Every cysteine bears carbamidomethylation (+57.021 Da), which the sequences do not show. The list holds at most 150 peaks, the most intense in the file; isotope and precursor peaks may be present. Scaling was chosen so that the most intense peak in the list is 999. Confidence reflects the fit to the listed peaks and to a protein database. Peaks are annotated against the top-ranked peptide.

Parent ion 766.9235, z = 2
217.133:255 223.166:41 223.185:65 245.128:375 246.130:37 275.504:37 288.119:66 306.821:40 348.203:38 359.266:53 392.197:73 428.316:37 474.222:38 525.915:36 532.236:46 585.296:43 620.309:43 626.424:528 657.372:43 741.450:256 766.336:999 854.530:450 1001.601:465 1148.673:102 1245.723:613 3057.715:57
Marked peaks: 359.27 y3, 626.42 y6, 741.45 y7, 854.53 y8, 1001.60 y9, 1148.67 y10, 1245.72 y11, 288.12 b3, 532.24 b5, 217.13 internal PF-CO, 245.13 internal PF, 392.20 internal PFF, 620.31 internal PFFLD, 246.13 internal PF isotope
Top hit: TGEPFFLDPAVVLK
Certainty: very strong
Modifications: none; Molecular formula: C74H113N15O20; Monoisotopic mass: 1531.8286 Da; Intensity explained: 70%; Source protein: Putative diphthine synthase (NVIE_002640, A0A060HGJ4); Residues: 177-190; Protein's organism: Nitrososphaera viennensis; Residues whose order the peaks leave open: T1-E3, P9-V11, V12-K14

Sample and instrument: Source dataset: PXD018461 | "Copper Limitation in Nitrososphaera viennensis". Sample species: Nitrososphaera viennensis EN76. Sample details: strain: EN76; material: cells; treatment: copper limitation (TETA chelator); time: 13 days; extract: TRIzol protein extract. The protein sample was treated with trypsin for digestion. What were the spectra measured on? Q Exactive Plus. These are deconvoluted peaks, so an ion of higher charge, the precursor included, can appear at its 1+ m/z.